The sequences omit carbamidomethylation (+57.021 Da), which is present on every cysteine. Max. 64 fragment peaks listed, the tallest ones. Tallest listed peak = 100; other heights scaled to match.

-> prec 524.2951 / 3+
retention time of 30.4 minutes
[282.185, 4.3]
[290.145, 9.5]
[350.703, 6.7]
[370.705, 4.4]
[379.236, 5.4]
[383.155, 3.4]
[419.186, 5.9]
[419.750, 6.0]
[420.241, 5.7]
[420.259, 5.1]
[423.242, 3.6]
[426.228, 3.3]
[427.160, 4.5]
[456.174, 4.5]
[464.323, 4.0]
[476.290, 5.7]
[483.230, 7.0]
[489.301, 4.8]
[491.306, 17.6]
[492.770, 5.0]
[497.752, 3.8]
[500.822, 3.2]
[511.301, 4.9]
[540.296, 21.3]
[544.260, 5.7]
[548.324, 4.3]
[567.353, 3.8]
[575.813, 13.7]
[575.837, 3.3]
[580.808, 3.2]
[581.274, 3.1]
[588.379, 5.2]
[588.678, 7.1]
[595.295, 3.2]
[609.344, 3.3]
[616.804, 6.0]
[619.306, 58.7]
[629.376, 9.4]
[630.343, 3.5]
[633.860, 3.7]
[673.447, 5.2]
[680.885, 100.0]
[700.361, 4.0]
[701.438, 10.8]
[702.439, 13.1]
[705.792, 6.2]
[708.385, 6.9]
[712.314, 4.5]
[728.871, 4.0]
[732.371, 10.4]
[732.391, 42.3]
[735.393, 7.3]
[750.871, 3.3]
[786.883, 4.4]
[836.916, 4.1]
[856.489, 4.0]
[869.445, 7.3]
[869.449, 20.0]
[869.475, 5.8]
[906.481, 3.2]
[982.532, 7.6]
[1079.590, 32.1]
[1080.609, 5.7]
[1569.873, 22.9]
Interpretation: [Gln->pyro-Glu]-QVPIAPLHLSLEDR
Match confidence: 99%
Close rivals: none found
Molecular formula: C71H115N19O21 | Theoretical neutral mass: 1569.8515 Da | Precursor mass error: +7.6 ppm | Explained intensity: 55% | Bonds covered: 9 of 13 | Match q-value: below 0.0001 | Order not fixed by the main ion series: Q1-V2, P3-I4, S10-L11, D13-R14
Annotated peaks:
290.145: y2
379.236: internal-PIAP
419.186: y3
420.241: b8++
426.228: y7-H2O++
511.301: b10-H2O++
540.296: y9++
575.813: y10++
619.306: y5
629.376: internal-PIAPLH
680.885: y12++
732.391: y6
869.449: y7
982.532: y8
1079.590: y9

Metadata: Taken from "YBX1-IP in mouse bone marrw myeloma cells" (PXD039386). Species: Mus musculus. Experimental condition: material: bone marrow myeloma cells; treatment: immunoprecipitation with anti-YBX1 antibody; extract: YBX1 immunoprecipitate, in-gel trypsin digest. Digested with trypsin. The instrument in this experiment was Q Exactive HF; ions were fragmented by CID.